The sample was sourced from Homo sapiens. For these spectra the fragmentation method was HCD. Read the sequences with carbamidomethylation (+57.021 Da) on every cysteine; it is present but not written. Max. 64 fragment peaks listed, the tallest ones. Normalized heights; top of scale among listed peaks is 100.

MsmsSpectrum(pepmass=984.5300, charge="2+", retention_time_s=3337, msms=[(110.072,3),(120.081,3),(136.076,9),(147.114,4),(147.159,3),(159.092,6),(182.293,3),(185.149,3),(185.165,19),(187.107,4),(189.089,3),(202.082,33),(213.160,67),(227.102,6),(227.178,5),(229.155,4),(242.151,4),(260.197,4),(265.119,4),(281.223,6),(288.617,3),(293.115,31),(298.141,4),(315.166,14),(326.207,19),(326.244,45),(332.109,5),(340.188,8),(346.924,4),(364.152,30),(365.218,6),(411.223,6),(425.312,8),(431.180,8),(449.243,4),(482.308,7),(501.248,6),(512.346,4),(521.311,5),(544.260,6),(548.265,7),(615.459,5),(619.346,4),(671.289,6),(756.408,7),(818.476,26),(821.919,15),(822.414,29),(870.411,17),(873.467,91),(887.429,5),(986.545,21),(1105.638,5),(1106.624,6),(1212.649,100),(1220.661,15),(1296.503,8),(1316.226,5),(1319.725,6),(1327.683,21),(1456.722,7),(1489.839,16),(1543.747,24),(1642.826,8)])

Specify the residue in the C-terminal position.
Leucine or isoleucine, L/I.

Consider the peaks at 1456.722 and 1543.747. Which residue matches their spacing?
Observed difference: 87.025. Matching residue: serine (S). Residue mass: 87.032.

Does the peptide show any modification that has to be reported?
No modification to report.

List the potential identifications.
VLIVSEDPELPYMRPPL
Certainty: secure

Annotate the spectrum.
136.076: immonium Y, 185.165: a2, 187.107: internal-VS, 213.160: b2, 227.102: internal-PE, 227.178: internal-LI, 229.155: y2, 326.207: y3, 326.244: b3, 332.109: internal-SED, 340.188: internal-PEL, 425.312: b4, 431.180: internal-VSED, 482.308: y4, 512.346: b5, 548.265: internal-PYMR, 756.408: b7, 821.919: b14(2+), 822.414: b14(2+) M+1, 873.467: y7, 986.545: y8, 1212.649: y10, 1327.683: y11, 1456.722: y12, 1543.747: y13

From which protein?
Apoptosis-inducing factor 1, mitochondrial (AIFM1, O95831), residues 159 to 175.

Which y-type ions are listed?
y2, y3, y4, y7, y8, y10, y11, y12 and y13.

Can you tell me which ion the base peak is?
Identity of m/z 1212.649: y10 - the last 10 residues (PELPYMRPPL), charge 1+.